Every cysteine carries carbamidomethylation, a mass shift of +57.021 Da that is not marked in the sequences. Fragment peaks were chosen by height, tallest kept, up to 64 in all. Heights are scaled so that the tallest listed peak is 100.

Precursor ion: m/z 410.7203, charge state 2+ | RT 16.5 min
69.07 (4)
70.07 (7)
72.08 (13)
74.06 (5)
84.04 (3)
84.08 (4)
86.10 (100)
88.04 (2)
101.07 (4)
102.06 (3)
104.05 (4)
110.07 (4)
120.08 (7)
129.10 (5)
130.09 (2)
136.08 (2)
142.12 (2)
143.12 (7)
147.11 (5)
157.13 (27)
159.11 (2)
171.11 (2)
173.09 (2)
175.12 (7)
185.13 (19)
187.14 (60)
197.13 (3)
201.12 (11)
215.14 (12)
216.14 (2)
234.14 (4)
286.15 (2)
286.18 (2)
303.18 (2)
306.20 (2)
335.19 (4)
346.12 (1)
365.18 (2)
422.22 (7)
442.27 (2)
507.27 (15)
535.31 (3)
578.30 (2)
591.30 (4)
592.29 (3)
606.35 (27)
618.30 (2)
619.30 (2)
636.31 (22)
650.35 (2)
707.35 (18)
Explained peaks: 175.12 y1 +R, 303.18 y2 +Q, 507.27 y4 +GF, 636.31 y5 +E, 707.35 y6 +A, 185.13 b2 +IA, 286.15 y2-NH3, 618.30 y5-H2O, 157.13 a2, 286.18 a3, 84.04 imm E-H2O, 86.10 imm L/I, 101.07 imm Q, 102.06 imm E, 120.08 imm F
Interpretation: IAEGFQR [95%]
Modifications: none
Elemental formula: C36H57N11O11
Theoretical neutral mass: 819.4239 Da
Precursor mass error: +2.6 ppm
Matched intensity: 51%
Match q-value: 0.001
Measured neutral mass: 819.426 Da
Order not shown by the fragments: G4-F5
Further peaks fit a co-eluting peptide: TIALSTSK, 2+, precursor 410.74. Ions: 147.11 y1, 215.14 b2, 234.14 y2, 335.19 y3, 422.22 y4, 535.31 y5, 606.35 y6

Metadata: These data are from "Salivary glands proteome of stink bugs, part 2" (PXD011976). Origin (species): Nezara viridula. Sample details: material: salivary glands; sex and stage: mature female; extract: soluble protein extract, trypsin digest. Proteins were digested with trypsin. Source instrument: Q Exactive Plus.